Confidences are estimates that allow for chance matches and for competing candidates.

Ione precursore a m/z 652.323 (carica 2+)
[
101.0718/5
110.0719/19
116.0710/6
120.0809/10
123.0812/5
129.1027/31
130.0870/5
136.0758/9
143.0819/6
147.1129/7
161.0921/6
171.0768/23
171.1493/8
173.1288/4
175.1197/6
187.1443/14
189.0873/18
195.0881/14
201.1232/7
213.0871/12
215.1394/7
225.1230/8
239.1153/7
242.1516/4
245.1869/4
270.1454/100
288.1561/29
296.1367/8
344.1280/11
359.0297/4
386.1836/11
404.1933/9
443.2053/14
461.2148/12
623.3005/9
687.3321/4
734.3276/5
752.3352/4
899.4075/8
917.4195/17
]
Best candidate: STVVPDMIGHTF
Confidence in the match: fairly high, 90%
Mods: none; Molecular formula: C58H90N14O18S; Calculated mass: 1302.6278 Da; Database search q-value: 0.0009; Protein match: Small ribosomal subunit protein uS19 (rpsS, A0A0K2G9L0); Position in protein: 38-49; Species: Nitrospira moscoviensis; Neutral mass: 1302.631 Da; Termini: one end was not made by the enzyme; Stretches of unproven order: S1-T2, P5-I8, H10-F12
Peak annotations:
b_3-H2O 270.1454
b_3 288.1561
b_2-H2O 171.0768
immonium H 110.0719
b_2 189.0873
y_8 917.4195
int(GH) 195.0881
y_4-H2O 443.2053
int(PD) 213.0871
y_4 461.2148
y_3-H2O 386.1836
int(PDM) 344.1280
immonium F 120.0809
y_3 404.1933
int(GHT) 296.1367
y_8-H2O 899.4075
int(TV) 201.1232
int(HT) 239.1153
a_2 161.0921
int(TV-CO) 173.1288
y_6-H2O 687.3321

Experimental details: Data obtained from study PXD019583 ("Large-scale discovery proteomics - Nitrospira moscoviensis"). The sample comes from Nitrospira moscoviensis. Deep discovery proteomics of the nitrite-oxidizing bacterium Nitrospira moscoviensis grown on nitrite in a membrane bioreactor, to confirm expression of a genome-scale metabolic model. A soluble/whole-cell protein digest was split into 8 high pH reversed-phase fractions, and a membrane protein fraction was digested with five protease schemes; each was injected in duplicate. Sample conditions: strain: M-1; genome: NZ_CP011801.1; material: cells; medium: NOB mineral salts medium with nitrite; setting: membrane bioreactor, steady state; extract: membrane protein fraction (DDM solubilised). Proteins were subjected to digestion with trypsin. Which instrument? Q Exactive.